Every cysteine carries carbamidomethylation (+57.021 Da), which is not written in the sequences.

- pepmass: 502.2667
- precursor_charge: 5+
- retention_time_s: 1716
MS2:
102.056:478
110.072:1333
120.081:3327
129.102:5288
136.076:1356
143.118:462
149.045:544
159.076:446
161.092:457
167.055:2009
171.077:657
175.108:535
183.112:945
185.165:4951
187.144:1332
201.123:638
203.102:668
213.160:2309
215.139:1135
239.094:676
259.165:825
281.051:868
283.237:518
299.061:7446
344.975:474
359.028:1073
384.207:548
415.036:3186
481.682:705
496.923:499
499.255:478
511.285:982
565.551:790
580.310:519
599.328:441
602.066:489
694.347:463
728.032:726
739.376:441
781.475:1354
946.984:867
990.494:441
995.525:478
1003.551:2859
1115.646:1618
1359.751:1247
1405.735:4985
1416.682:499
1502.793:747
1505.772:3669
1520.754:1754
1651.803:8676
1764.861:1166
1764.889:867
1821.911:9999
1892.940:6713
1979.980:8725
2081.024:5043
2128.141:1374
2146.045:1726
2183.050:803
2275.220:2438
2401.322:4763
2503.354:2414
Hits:
#1 IVLTTSAGIMDHEEARRKHTGGK: near certain
PTMs: none | Molecular formula: C105H179N35O34S | Intensity explained: 54% | Cleavages seen: 11 of 22 | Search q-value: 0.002 | Protein: Small ribosomal subunit protein uS8 (Rps15a, P62245) | Residues: 102-124 | Protein's organism: Mus musculus | Order taken from the database: I1-V2, H12-K18, H19-K23
Peak identities: imm. E 102.056 | imm. H 110.072 | y1-H2O 129.102 | int(SA) 159.076 | int(TT-CO) 175.108 | a2 185.165 | int(LT-CO) 187.144 | int(TT) 203.102 | b2 213.160 | int(LT) 215.139 | y5 499.255 | y19³⁺ 694.347 | y20³⁺ 728.032 | y17²⁺ 946.984 | y18²⁺ 990.494 | y12 1405.735 | y13 1520.754 | y14 1651.803 | y15 1764.889 | y16 1821.911 | y17 1892.940 | y18 1979.980 | y19 2081.024

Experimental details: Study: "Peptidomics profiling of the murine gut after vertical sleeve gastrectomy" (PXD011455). Organism: Mus musculus. Sample details: extract: 80% acetonitrile supernatant, HLB solid phase extraction, reduced and alkylated peptides. Digestion: none; peptides measured without protease treatment. Tandem mass spectra were obtained on Q Exactive.